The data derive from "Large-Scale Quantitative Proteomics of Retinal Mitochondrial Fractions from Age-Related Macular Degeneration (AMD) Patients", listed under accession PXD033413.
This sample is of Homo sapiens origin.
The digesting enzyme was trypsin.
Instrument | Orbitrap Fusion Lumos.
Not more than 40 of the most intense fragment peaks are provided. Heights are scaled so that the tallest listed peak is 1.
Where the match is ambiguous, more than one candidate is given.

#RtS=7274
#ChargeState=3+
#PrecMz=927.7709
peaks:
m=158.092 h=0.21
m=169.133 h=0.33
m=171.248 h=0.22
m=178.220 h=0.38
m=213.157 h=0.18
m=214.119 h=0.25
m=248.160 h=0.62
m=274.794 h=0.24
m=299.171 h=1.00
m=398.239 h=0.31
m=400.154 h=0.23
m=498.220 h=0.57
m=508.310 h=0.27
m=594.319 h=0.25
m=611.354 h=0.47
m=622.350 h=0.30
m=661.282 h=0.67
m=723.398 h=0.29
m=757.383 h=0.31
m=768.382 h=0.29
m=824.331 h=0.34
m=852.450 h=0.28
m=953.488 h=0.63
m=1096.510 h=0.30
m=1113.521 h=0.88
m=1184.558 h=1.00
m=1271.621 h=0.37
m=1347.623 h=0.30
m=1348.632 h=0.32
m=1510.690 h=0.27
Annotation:
* 248.160 = y_2
* 508.310 = y_4
* 622.350 = y_5
* 723.398 = y_6
* 852.450 = y_7
* 953.488 = y_8
* 1113.521 = y_9
* 1184.558 = y_10
* 1347.623 = y_11
* 1510.690 = y_12
* 299.171 = b_3
* 398.239 = b_4
* 611.354 = b_6
* 1271.621 = b_12
* 1096.510 = y_9-NH3
* 594.319 = b_6-NH3
* 757.383 = b_7-NH3
* 158.092 = a_2
* 213.157 = int(LV)
* 214.119 = int(VN)
* 498.220 = int(PVGED)
* 661.282 = int(PVGEDY)
* 1348.632 = y_11 isotope
Suggested sequence: NALVNVYPVGEDYYAC[+57.0215]TETNFITK - near certain, 99%
Theoretical neutral mass: 2780.3003 Da
Share of listed intensity explained: 83%
Taxon: Homo sapiens